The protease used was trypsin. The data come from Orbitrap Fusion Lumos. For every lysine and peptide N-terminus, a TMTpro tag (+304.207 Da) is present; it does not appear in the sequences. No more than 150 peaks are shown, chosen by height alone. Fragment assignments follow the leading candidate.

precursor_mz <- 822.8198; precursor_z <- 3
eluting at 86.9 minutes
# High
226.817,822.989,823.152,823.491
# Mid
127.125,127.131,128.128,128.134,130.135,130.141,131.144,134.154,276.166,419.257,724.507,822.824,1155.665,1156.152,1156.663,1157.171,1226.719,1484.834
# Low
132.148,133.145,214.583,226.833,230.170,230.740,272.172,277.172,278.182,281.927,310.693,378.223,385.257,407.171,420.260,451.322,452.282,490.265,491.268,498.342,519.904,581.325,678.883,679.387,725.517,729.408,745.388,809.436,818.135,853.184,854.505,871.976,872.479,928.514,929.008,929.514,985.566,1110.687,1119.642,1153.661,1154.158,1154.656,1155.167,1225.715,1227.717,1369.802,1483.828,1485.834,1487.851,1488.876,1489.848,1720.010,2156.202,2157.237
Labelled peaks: 127.13 = reporter ion | 127.13 = reporter ion | 128.13 = reporter ion | 128.13 = reporter ion | 130.14 = reporter ion | 130.14 = reporter ion | 131.14 = reporter ion | 132.15 = reporter ion | 133.15 = reporter ion | 134.15 = reporter ion | 272.17 = y2 | 385.26 = y3 | 452.28 = b1 | 498.34 = y4 | 581.33 = b2 | 678.88 = b6^2+ | 724.51 = y6 | 725.52 = y6 M+1 | 729.41 = b7^2+ | 809.44 = b4 | 822.82 = p^3+ | 871.98 = b10^2+ | 872.48 = b10^2+ M+1 | 928.51 = b11^2+ | 929.01 = b11^2+ M+1 | 929.51 = b11^2+ M+2 | 1110.69 = y10 | 1225.72 = y11
Best candidate: FEVEKDTIGDIIILPR, probability 99%
Modifications: only the fixed ones | Formula: C101[13C]14H190N22[15N]4O32 | Matched intensity: 32% | Cleavages seen: 11 of 15 | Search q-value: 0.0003 | Precursor neutral mass: 2465.438 Da